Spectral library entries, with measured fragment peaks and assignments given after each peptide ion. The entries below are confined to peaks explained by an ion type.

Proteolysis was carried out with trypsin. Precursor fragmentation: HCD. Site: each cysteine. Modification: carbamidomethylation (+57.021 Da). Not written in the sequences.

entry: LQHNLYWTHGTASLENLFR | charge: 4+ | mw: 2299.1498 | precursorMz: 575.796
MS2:
1056.527;6 = b_8
769.404;13 = b_6
755.365;19 = b_13++
746.359;43 = b_13-H2O++
711.850;15 = b_12++
702.844;13 = b_12-H2O++
678.358;53 = y_5
676.328;14 = b_11++
667.823;9 = b_11-NH3++
667.323;8 = b_11-H2O++
661.335;28 = y_5-NH3
660.348;16 = y_5-H2O
606.337;16 = b_5
597.299;7 = b_9++
549.315;100 = y_4
532.291;21 = y_4-NH3
493.253;13 = b_4
435.272;38 = y_3
379.210;18 = b_3
322.188;56 = y_2
305.161;19 = y_2-NH3
252.109;16 = int(HN)
242.150;13 = b_2
239.115;6 = int(TH)
228.135;6 = int(NL)
225.123;7 = b_2-NH3
201.124;7 = int(SL)
200.140;11 = int(NL-CO)
195.088;6 = int(HG)
175.119;46 = y_1
173.129;10 = int(SL-CO)
159.092;8 = imm(W)
158.093;10 = y_1-NH3
//
Probability: 99%

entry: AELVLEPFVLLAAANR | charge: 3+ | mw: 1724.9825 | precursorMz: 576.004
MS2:
1071.627;18 = y_10
998.548;10 = b_9
974.578;8 = y_9
827.514;20 = y_8
728.442;41 = y_7
655.365;11 = b_6
615.359;62 = y_6
536.320;6 = y_10++
526.323;7 = b_5
502.274;100 = y_5
457.282;5 = int(PFVL)
455.290;8 = int(ELVL)
431.237;52 = y_4
413.242;16 = b_4
360.200;19 = y_3
344.197;13 = int(PFV)
314.171;32 = b_3
272.134;5 = y_2-NH3
245.129;29 = int(PF)
243.134;10 = int(EL)
217.135;18 = int(PF-CO)
215.140;8 = int(EL-CO)
213.160;16 = int(LV)
201.087;46 = b_2
185.165;22 = int(LV-CO)
175.119;35 = y_1
173.092;28 = a_2
158.093;9 = y_1-NH3
120.081;70 = imm(F)
//
Probability: 99%